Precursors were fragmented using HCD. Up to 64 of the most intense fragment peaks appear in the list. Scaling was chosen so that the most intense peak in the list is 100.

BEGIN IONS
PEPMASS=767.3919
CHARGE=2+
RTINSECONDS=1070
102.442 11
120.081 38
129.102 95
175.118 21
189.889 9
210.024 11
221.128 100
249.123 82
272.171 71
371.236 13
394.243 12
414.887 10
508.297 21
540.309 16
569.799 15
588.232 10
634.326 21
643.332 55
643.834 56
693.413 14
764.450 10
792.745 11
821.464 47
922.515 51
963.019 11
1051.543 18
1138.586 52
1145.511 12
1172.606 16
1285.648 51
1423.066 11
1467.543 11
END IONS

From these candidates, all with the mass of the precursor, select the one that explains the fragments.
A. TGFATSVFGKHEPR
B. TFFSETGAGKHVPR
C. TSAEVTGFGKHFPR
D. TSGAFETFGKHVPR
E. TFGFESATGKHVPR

B, TFFSETGAGKHVPR.

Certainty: 0.99
Annotation: 175.12 -> y1 | 272.17 -> y2 | 371.24 -> y3 | 508.30 -> y4 | 693.41 -> y6 | 764.45 -> y7 | 821.46 -> y8 | 922.52 -> y9 | 1138.59 -> y11 | 569.80 -> y11(2+) | 1285.65 -> y12 | 643.33 -> y12(2+) | 249.12 -> b2 | 634.33 -> y12-H2O(2+) | 221.13 -> a2 | 120.08 -> F immonium | 643.83 -> y12(2+) 13C